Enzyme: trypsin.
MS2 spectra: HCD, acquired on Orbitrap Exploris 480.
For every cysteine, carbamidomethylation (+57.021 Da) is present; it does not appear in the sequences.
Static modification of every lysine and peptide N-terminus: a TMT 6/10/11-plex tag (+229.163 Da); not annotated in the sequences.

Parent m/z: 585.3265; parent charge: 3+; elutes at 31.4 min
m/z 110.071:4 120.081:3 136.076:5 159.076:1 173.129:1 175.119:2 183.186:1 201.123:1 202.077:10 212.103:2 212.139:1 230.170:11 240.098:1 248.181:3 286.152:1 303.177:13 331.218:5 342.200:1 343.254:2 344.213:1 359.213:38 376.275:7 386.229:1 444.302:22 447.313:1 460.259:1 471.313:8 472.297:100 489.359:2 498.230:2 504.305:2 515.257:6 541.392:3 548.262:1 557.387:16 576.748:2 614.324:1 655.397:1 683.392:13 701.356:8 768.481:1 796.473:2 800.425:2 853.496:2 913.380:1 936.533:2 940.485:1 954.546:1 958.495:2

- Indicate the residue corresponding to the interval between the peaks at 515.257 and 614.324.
  The separation is 99.067, consistent with valine (V) at residue mass 99.068.

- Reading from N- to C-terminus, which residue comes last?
  R (arginine).

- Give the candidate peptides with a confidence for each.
  * IEPNLGTVSVPDQR, 0.99

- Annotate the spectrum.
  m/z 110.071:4[?] 120.081:3[?] 136.076:5[?] 159.076:1[GT internal] 173.129:1[TV-CO internal] 175.119:2[y1] 183.186:1[?] 201.123:1[TV internal] 202.077:10[?] 212.103:2[PN internal] 212.139:1[?] 230.170:11[intact tag] 240.098:1[?] 248.181:3[?] 286.152:1[y2-NH3] 303.177:13[y2] 331.218:5[?] 342.200:1[?] 343.254:2[b1] 344.213:1[?] 359.213:38[?] 376.275:7[?] 386.229:1[?] 444.302:22[a2] 447.313:1[?] 460.259:1[?] 471.313:8[?] 472.297:100[b2] 489.359:2[?] 498.230:2[y4-NH3] 504.305:2[?] 515.257:6[y4] 541.392:3[?] 548.262:1[?] 557.387:16[?] 576.748:2[?] 614.324:1[y5] 655.397:1[a4] 683.392:13[b4] 701.356:8[y6] 768.481:1[a5] 796.473:2[b5] 800.425:2[y7] 853.496:2[b6] 913.380:1[?] 936.533:2[b7-H2O] 940.485:1[y9-H2O] 954.546:1[b7] 958.495:2[y9]

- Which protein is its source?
  Ribosome-binding ATPase YchF (ychF, A0A0N1KUG5, Chryseobacterium indologenes), residues 35 to 48.

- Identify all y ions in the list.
  y1, y2, y4, y5, y6, y7 and y9.